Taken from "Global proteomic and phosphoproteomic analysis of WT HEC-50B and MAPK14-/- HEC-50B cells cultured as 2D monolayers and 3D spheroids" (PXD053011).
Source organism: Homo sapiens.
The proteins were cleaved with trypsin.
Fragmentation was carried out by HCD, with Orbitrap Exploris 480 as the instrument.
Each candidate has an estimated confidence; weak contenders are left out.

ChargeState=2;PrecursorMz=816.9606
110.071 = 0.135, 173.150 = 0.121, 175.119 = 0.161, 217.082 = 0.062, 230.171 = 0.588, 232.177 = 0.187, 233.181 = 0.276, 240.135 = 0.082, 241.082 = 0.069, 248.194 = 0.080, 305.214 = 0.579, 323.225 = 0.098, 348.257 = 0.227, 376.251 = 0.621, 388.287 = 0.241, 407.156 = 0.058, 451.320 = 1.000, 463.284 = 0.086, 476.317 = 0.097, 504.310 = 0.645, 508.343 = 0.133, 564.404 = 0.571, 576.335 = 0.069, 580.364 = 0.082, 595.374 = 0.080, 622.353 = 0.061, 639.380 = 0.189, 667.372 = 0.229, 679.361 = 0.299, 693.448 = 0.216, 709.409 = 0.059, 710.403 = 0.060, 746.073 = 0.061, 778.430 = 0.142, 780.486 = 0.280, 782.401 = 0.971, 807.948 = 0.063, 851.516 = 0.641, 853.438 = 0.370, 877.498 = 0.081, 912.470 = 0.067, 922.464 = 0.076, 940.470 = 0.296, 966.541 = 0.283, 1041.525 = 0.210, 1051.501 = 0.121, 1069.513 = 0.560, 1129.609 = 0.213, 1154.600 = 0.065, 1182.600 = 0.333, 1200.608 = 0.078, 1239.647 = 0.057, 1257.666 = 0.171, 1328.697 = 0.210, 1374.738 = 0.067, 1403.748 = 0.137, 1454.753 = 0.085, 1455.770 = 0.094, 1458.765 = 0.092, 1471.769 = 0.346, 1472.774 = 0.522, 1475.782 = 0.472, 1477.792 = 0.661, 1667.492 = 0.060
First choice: (+304.21)-AQYDASELK(+304.21)
Posterior probability: 99%
Lower-ranked matches: none
Elemental formula: C60[13C]14H119N13[15N]4O23
Error: +3.1 ppm
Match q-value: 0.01
Observed mass: 1631.907 Da
Specificity: one end was not made by the enzyme
Ions assigned:
| m/z | ion |
|---|---|
| 451.320 | y_1 |
| 564.404 | y_2 |
| 693.448 | y_3 |
| 780.486 | y_4 |
| 851.516 | y_5 |
| 966.541 | y_6 |
| 1129.609 | y_7 |
| 1257.666 | y_8 |
| 376.251 | b_1 |
| 504.310 | b_2 |
| 667.372 | b_3 |
| 782.401 | b_4 |
| 853.438 | b_5 |
| 940.470 | b_6 |
| 1069.513 | b_7 |
| 1182.600 | b_8 |
| 1239.647 | y_8-18 |
| 922.464 | b_6-18 |
| 1051.501 | b_7-18 |
| 348.257 | a_1 |
| 476.317 | a_2 |
| 639.380 | a_3 |
| 912.470 | a_6 |
| 1041.525 | a_7 |
| 1154.600 | a_8 |
| 807.948 | p-18^2 |
| 217.082 | SE internal |
| 407.156 | QYD internal |
| 305.214 | whole tag |